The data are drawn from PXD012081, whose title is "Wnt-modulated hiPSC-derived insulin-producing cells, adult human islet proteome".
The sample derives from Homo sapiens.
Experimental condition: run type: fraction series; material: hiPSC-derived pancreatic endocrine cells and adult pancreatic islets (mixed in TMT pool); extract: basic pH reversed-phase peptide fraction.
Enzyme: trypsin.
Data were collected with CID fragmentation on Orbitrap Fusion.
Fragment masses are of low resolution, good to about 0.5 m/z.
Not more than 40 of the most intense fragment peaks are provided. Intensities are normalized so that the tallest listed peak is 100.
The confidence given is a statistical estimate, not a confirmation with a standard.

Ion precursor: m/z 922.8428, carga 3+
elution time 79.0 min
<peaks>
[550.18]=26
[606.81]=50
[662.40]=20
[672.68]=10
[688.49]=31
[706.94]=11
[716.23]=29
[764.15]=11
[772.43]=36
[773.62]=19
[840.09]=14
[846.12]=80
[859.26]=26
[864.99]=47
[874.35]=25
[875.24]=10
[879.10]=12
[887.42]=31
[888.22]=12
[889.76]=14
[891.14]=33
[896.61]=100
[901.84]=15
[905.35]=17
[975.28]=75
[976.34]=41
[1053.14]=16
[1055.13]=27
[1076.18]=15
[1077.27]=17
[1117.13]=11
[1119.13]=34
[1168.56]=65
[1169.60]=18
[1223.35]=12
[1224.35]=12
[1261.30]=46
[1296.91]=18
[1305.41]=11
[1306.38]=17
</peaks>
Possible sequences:
1) (+229.16)-DTSK(+229.16)PTPGTSLFTPSEGAASK(+229.16) (prob. 0.90)
PTMs: a TMT 6/10/11-plex tag on the N-terminus, a TMT 6/10/11-plex tag on K4 and a TMT 6/10/11-plex tag on K21
Molecular formula: C113[13C]12H203N26[15N]3O40
Theoretical neutral mass: 2765.5056 Da
Mass error: +0.4 ppm
Bond coverage: 8 of 20
Protein: Zinc finger protein 609 (ZNF609, O15014)
Protein's organism: Homo sapiens
Order not shown by the fragments: D1-T6, P7-T9, P14-E16, G17-A18, A19-K21
Annotation:
mz,ion
662.40,y5
672.68,b9 2+
706.94,b10-H2O 2+
716.23,b10 2+
772.43,b11 2+
840.09,y15 2+
846.12,b12 2+
896.61,b13 2+
975.28,y8
976.34,y8 M+1
1053.14,b16 2+
1117.13,b18 2+